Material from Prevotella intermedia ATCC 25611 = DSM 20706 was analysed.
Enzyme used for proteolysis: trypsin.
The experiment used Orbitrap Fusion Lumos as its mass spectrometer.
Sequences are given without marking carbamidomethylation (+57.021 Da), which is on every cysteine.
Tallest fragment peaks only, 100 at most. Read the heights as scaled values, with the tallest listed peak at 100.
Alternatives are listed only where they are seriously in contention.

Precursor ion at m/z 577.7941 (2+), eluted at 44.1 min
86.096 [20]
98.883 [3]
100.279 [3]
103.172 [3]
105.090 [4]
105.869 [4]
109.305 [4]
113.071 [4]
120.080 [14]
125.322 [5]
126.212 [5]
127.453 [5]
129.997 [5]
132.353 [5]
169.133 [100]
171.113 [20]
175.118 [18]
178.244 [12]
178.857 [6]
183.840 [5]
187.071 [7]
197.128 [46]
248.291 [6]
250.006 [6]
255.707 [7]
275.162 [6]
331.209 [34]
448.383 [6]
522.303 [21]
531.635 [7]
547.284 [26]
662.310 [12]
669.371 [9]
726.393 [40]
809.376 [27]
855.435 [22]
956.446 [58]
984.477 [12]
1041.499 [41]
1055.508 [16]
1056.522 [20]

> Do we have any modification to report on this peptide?
None.

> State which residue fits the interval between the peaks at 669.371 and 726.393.
The spacing of 57.022 matches glycine (G), whose residue mass is 57.021.

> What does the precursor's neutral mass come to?
1153.574 Da, from (m/z − 1.00728) × 2.

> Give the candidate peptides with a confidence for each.
LGEEGFSFLR
Estimated probability: 99%

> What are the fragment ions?
ion	m/z
y1	175.118
y4	522.303
y5	669.371
y6	726.393
y7	855.435
y8	984.477
y9	1041.499
b2	171.113
imm L/I	86.096
imm F	120.080

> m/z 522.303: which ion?
The ion at m/z 522.303 is y4, corresponding to the last 4 residues (SFLR), charge 1+.

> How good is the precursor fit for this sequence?
Calc. m/z 577.7957, error -2.7 ppm.

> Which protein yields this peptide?
BACON domain-containing protein (CTM59_04120, A0A2M8TMX7), residues 463 to 472 (shared; other genes: 12).